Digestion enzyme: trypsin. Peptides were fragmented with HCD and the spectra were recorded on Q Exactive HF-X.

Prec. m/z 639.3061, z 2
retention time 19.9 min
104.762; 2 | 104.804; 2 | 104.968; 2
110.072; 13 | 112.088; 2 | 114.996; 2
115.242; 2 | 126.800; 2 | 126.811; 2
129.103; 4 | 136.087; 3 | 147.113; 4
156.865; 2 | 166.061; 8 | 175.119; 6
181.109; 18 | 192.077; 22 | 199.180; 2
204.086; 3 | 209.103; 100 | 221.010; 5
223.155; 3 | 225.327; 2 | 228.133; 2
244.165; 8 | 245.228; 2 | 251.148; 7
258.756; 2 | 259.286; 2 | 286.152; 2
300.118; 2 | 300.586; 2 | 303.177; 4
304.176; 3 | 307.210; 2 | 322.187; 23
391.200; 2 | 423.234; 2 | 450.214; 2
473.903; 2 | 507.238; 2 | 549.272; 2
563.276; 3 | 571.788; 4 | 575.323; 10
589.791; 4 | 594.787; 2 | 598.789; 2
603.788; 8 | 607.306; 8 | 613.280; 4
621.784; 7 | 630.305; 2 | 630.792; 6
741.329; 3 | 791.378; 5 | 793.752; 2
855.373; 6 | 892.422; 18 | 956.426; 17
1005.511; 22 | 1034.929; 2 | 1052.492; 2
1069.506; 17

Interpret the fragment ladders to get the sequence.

Neutral mass 1276.598 Da (precursor m/z 639.3061, 2+).

y series, C-terminal residue first, counted from water plus a proton (19.018):
y1 175.119: +156.101 = R
y2 303.177: +128.058 = Q
y3 450.214: +147.037 = M(+15.99)
y4 613.280: +163.066 = Y
y5 741.329: +128.049 = Q
y6 855.373: +114.044 = N
y7 956.426: +101.053 = T
y8 1069.506: +113.080 = L/I
Last y ion to whole peptide (MH+): 208.10 = maybe A + H; order not shown

b ions read from the N-terminal end; the starting point is a proton (1.007):
b2 209.103: +208.096 = maybe A + H; order not shown
b3 322.187: +113.084 = L/I
b4 423.234: +101.047 = T

The steps fix [gap 208.096]LTNQYM(+15.99)QR, where a mass stands for residues that they leave open. Mass does not tell L from I, so L stands for either.

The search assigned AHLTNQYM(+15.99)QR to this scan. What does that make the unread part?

Gap 208.096 -> AH (208.096)
The whole peptide comes to 1276.598 Da, against 1276.598 measured.

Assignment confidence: firm
Marked peaks:
immonium H: 110.07
immonium R-NH3: 112.09
y1: 175.12
a2: 181.11
b2: 209.10
int. HL-CO: 223.16
int. HL: 251.15
y2-NH3: 286.15
y2: 303.18
b3-H2O: 304.18
b3: 322.19
b4: 423.23
y3: 450.21
y9-CH4SO^2+: 571.79
y9-H2O^2+: 594.79
y9^2+: 603.79
prec-CH4SO^2+: 607.31
y4: 613.28
prec-H2O^2+: 630.31
prec-NH3^2+: 630.79
y5: 741.33
y6-CH4SO: 791.38
y6: 855.37
y7-CH4SO: 892.42
y7: 956.43
y8-CH4SO: 1005.51
y8-NH3: 1052.49
y8: 1069.51